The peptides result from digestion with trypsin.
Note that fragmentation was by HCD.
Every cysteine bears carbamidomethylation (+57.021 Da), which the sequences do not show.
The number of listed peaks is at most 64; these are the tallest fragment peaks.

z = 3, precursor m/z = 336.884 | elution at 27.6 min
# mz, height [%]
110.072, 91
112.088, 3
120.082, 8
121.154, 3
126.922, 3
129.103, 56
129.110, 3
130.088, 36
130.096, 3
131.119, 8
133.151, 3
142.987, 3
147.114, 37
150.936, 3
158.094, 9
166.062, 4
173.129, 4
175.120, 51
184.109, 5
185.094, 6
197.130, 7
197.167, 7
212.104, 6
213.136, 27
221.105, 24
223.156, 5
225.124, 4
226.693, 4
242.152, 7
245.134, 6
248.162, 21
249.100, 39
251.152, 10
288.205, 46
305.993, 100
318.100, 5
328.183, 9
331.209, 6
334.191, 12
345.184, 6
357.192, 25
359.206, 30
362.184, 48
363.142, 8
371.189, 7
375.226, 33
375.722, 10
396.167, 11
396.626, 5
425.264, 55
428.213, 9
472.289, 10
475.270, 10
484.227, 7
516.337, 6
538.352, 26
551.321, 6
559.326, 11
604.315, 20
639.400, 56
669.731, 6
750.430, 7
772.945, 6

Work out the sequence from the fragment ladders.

The precursor's neutral mass is 1007.630 Da, given m/z 336.884 and charge 3+.

Beginning at water plus a proton (19.018), read the y ions from the C-terminus:
y1 175.120: +156.102 = R
y2 288.205: +113.085 = L/I
y3 425.264: +137.059 = H
y4 538.352: +113.088 = L/I
y5 639.400: +101.048 = T
Last y ion to MH+: 369.24 = an unresolved gap

These singly charged ions give only part of the sequence: {369.24}TLHLR. L = Leu or Ile.

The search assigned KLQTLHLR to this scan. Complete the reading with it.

- KLQ: calculated 369.238, observed 369.24
Its calculated mass is 1007.624 Da, and the precursor gives 1007.630.

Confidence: high
Ion assignments:
- 110.07: H immonium
- 112.09: R-NH3 immonium
- 158.09: y1-NH3
- 175.12: y1
- 213.14: y3++
- 288.21: y2
- 331.21: p-NH3+++
- 375.23: y6-H2O++
- 375.72: y6-NH3++
- 425.26: y3
- 538.35: y4
- 639.40: y5
- 750.43: y6-NH3